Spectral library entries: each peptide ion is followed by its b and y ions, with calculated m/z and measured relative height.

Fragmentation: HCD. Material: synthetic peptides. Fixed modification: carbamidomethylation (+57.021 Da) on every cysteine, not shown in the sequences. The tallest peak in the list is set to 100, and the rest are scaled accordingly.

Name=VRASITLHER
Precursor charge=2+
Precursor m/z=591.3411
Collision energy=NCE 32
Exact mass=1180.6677
No.|mass/charge|RelativeIntensity|Ion
1|175.119|100|y1
2|256.177|17|b2
3|439.764|11|b8++
4|504.285|18|b9++
5|541.807|12|y9++
6|655.352|21|y5
7|741.462|21|b7
8|768.436|11|y6
9|855.468|12|y7
10|878.521|9|b8
11|926.505|53|y8
12|1007.563|42|b9
END

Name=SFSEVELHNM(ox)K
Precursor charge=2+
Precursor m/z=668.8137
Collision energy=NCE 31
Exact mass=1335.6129
No.|mass/charge|RelativeIntensity|Ion
1|147.113|10|y1
2|235.108|100|b2
3|294.148|16|y2
4|322.140|31|b3
5|329.671|2|y5++
6|394.192|2|y6++
7|408.191|46|y3
8|443.726|16|y7++
9|451.182|20|b4
10|508.247|7|y8++
11|545.250|58|y4
12|550.251|7|b5
13|551.763|60|y9++
14|625.298|12|y10++
15|658.334|42|y5
16|679.293|5|b6
17|787.377|66|y6
18|792.377|2|b7
19|886.445|53|y7
20|929.436|7|b8
21|1015.488|26|y8
22|1043.479|6|b9
23|1102.520|80|y9
24|1190.515|2|b10
END

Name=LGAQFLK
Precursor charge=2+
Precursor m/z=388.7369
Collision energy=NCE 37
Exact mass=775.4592
No.|mass/charge|RelativeIntensity|Ion
1|147.113|100|y1
2|171.113|53|b2
3|242.150|26|b3
4|260.197|60|y2
5|268.166|1|y4++
6|332.195|1|y6++
7|370.208|7|b4
8|407.265|52|y3
9|535.324|9|y4
10|606.361|14|y5
11|663.382|48|y6
END

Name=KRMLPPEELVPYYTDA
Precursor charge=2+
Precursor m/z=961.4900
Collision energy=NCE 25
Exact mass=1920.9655
No.|mass/charge|RelativeIntensity|Ion
1|306.130|9|y3
2|469.193|11|y4
3|529.328|23|b4
4|547.805|6|b9++
5|597.339|15|b10++
6|632.256|4|y5
7|727.397|12|b12++
8|729.309|94|y6
9|808.929|34|b13++
10|828.377|6|y7
11|859.453|22|b14++
12|916.966|46|b15++
13|981.519|5|b8
14|1094.603|9|b9
15|1193.671|100|b10
16|1393.652|6|y12
END

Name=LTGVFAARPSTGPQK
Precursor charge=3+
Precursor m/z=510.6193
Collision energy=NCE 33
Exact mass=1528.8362
No.|mass/charge|RelativeIntensity|Ion
1|147.113|13|y1
2|215.139|22|b2
3|272.160|3|b3
4|275.171|1|y2
5|371.229|2|b4
6|372.224|8|y3
7|429.246|7|y4
8|435.743|1|y8++
9|471.262|5|y9++
10|506.780|19|y10++
11|530.293|3|y5
12|551.306|1|b11++
13|580.315|70|y11++
14|617.325|1|y6
15|629.849|11|y12++
16|658.359|100|y13++
17|692.373|2|b14++
18|708.883|58|y14++
19|714.378|21|y7
20|870.479|4|y8
21|941.516|8|y9
22|1012.553|11|y10
23|1159.622|9|y11
END